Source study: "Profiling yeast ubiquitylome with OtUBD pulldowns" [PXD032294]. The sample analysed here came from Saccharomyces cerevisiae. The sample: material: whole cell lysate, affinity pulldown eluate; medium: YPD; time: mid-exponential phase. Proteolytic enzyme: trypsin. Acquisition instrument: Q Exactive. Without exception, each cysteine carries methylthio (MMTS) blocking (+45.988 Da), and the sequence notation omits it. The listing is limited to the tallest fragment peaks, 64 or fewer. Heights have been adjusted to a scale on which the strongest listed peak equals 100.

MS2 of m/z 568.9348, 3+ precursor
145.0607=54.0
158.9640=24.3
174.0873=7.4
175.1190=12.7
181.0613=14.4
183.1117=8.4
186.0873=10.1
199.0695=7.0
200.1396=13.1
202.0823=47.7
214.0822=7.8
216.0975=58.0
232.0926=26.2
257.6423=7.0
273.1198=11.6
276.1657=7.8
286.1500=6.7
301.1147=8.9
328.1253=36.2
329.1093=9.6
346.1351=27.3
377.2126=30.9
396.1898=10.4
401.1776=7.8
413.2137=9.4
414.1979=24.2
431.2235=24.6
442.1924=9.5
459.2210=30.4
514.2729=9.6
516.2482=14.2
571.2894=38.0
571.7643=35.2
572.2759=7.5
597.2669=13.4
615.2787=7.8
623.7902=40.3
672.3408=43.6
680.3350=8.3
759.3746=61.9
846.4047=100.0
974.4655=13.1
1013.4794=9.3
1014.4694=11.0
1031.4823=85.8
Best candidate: SGSNISQGQSSTGHTTR
Confidence in the match: 99%
Formula: C65H109N25O29
Bond coverage: 14 of 16
Source protein: PAB1-binding protein 1 (PBP1, P53297)
Organism: Saccharomyces cerevisiae
Order not shown by the fragments: S1-G2, S6-Q7
Fragment ions: 145.0607: b2, 174.0873: int SN-CO, 175.1190: y1, 186.0873: int QG, 202.0823: int SN, 214.0822: b3-H2O, 216.0975: int SQ, 232.0926: b3, 257.6423: y4++, 273.1198: int SQG, 276.1657: y2, 286.1500: y5++, 328.1253: b4-H2O, 329.1093: b4-NH3, 346.1351: b4, 377.2126: y3, 401.1776: int SQGQ, 431.2235: a5, 442.1924: b5-NH3, 459.2210: b5, 514.2729: y4, 516.2482: y10++, 571.2894: y5, 571.7643: y11-NH3++, 615.2787: y12-NH3++, 623.7902: y12++, 672.3408: y6, 680.3350: y13++, 759.3746: y7, 846.4047: y8, 974.4655: y9, 1013.4794: y10-H2O, 1014.4694: y10-NH3, 1031.4823: y10